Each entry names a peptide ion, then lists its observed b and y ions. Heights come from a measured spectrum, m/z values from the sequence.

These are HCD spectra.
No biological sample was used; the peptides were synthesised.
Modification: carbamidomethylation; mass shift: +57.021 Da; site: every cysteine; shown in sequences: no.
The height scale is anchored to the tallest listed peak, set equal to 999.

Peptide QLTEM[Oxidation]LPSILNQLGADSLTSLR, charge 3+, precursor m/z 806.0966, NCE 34
919.484[999] = y9+; 175.119[389] = y1+; 1032.568[316] = y10+;
676.399[271] = y6+; 791.426[155] = y7+; 732.360[139] = b6+;
862.463[105] = y8+; 338.703[103] = y6++; 242.150[90] = b2+;
1274.670[89] = y12+; 1029.529[88] = b9+; 375.235[84] = y3+;
288.203[72] = y2+; 1160.627[56] = y11+; 1142.613[52] = b10+;
619.276[50] = b5+; 476.283[44] = y4+; 343.198[36] = b3+

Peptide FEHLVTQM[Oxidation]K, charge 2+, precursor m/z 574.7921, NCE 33
414.177[999] = b3+; 436.737[748] = y7++; 622.323[499] = y5+;
735.407[389] = y6+; 523.254[387] = y4+; 527.261[296] = b4+;
294.148[225] = y2+; 147.113[211] = y1+; 277.118[161] = b2+;
872.466[148] = y7+; 626.330[133] = b5+; 855.436[86] = b7+;
727.377[79] = b6+

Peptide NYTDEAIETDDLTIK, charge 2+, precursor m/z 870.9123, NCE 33
934.473[999] = y8+; 1047.557[765] = y9+; 278.114[685] = b2+;
1463.711[586] = y13+; 1118.594[575] = y10+; 805.430[504] = y7+;
1362.663[437] = y12+; 474.329[343] = y4+; 361.245[333] = y3+;
589.356[265] = y5+; 1247.637[250] = y11+; 379.161[210] = b3+;
704.383[195] = y6+; 147.113[158] = y1+; 260.197[143] = y2+;
694.268[125] = b6+; 494.188[85] = b4+; 623.231[80] = b5+;
807.352[31] = b7+

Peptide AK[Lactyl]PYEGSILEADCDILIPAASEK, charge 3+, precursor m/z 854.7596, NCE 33
602.314[999] = y6+; 715.398[234] = y7+; 828.483[230] = y8+;
272.160[147] = b2+; 147.113[87] = y1+; 363.187[84] = y3+;
434.225[82] = y4+; 918.457[75] = b8+; 805.373[74] = b7+;
1031.541[58] = b9+; 1160.583[51] = b10+; 505.262[40] = y5+;
941.567[39] = y9+; 276.155[37] = y2+; 1056.594[35] = y10+;
1346.647[25] = b12+; 661.319[24] = b5+; 1246.117[20] = y22++;
580.795[16] = b10++; 718.341[15] = b6+; 301.661[14] = y6++;
358.203[14] = y7++

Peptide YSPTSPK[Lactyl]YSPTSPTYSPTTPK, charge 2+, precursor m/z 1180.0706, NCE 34
1180.552[999] = b10+; 1276.642[745] = y12+; 543.314[582] = y5+;
1363.674[551] = y13+; 630.346[333] = y6+; 244.166[313] = y2+;
1526.737[266] = y14+; 991.509[256] = y9+

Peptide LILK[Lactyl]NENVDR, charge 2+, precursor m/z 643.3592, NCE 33
1059.543[999] = y8+; 746.343[739] = y6+; 946.459[629] = y7+;
227.175[402] = b2+; 175.119[187] = y1+; 503.257[132] = y4+;
632.300[121] = y5+; 530.275[81] = y8++; 473.733[76] = y7++;
290.146[65] = y2+; 1172.627[54] = y9+; 389.214[36] = y3+;
340.259[30] = b3+; 586.817[12] = y9++; 540.376[12] = b4+;
556.303[8] = b9++